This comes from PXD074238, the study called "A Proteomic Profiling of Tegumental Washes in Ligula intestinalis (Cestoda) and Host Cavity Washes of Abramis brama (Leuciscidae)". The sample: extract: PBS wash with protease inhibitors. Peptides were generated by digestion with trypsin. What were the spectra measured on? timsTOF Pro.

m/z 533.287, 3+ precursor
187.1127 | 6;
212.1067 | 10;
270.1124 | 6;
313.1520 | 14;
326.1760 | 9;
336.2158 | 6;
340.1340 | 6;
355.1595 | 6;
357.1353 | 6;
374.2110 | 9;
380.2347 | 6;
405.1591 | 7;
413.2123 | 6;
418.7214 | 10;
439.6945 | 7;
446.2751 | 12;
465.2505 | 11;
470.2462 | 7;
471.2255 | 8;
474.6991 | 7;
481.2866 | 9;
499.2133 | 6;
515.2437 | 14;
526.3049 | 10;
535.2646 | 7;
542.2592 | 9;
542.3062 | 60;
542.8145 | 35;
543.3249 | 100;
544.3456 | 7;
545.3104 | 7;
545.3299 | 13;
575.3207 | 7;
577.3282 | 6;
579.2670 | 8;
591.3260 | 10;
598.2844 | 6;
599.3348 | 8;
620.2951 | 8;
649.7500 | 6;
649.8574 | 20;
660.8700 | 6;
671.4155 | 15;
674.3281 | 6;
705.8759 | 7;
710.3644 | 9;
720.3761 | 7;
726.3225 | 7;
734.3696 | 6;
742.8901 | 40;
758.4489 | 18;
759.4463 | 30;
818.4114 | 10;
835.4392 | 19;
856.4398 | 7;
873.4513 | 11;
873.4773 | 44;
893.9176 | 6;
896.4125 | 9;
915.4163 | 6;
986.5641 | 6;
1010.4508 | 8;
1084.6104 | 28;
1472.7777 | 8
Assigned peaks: y4 at 446.2751, y5 +P at 543.3249, y6 +K at 671.4155, y6^2+ at 336.2158, y7 +S at 758.4489, y8 +D at 873.4773, y9 +I at 986.5641, y10^2+ +P at 542.3062, y11^2+ +N at 599.3348, y12^2+ +T at 649.8574, y14^2+ +GE at 742.8901, b5 at 515.2437, y5-17 at 526.3049, y8-17 at 856.4398, y13-17^2+ at 705.8759, y14-17^2+ at 734.3696, int(TNP) at 313.1520
Peptide call: LGETNPIDSKPGTIR, 0.99
Calculated monoisotopic mass: 1596.8471 Da
Explained intensity: 47%
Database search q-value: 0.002
Order not fixed by the main ion series: G2-E3, G12-R15